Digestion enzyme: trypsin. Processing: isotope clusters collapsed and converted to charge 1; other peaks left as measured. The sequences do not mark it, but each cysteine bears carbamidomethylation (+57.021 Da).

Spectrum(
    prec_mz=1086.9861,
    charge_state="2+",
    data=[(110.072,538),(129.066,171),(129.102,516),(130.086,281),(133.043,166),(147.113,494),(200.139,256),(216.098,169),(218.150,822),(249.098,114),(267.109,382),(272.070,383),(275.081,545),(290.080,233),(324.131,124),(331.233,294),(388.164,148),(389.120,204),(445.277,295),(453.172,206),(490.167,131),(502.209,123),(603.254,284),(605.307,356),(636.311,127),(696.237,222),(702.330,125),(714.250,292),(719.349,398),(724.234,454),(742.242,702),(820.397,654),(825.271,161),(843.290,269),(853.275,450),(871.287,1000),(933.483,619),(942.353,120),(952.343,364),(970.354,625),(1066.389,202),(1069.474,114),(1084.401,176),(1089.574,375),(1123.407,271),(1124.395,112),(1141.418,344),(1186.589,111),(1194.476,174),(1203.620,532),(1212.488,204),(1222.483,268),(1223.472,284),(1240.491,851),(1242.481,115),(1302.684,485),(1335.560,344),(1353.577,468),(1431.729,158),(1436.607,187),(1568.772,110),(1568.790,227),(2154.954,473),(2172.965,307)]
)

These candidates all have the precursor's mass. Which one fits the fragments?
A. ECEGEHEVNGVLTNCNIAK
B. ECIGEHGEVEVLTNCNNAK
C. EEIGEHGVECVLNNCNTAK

Option A. Tally of matched b and y ions: 21 for A, 3 for B and 2 for C.

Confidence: 99%
Fragment matches: 110.072 (immonium H), 129.102 (y1-H2O), 130.086 (y1-NH3), 133.043 (immonium C(cam)), 147.113 (y1), 200.139 (y2-H2O), 216.098 (TN internal), 218.150 (y2), 249.098 (EH-H2O internal), 267.109 (EH internal), 272.070 (b2-H2O), 275.081 (NC internal), 290.080 (b2), 324.131 (GEH internal), 331.233 (y3), 388.164 (CNI internal), 445.277 (y4), 453.172 (EGEH internal), 502.209 (NCNI internal), 605.307 (y5), 702.330 (y6-NH3), 714.250 (a6), 719.349 (y6), 724.234 (b6-H2O), 742.242 (b6), 820.397 (y7), 843.290 (a7), 853.275 (b7-H2O), 871.287 (b7), 933.483 (y8), 952.343 (b8-H2O), 970.354 (b8), 1066.389 (b9-H2O), 1084.401 (b9), 1089.574 (y10), 1123.407 (b10-H2O), 1124.395 (b10-NH3), 1141.418 (b10), 1186.589 (y11-NH3), 1203.620 (y11), 1212.488 (a11), 1222.483 (b11-H2O), 1223.472 (b11-NH3), 1240.491 (b11), 1302.684 (y12), 1335.560 (b12-H2O), 1353.577 (b12), 1431.729 (y13), 1436.607 (b13-H2O), 1568.790 (y14), 2172.965 (parent)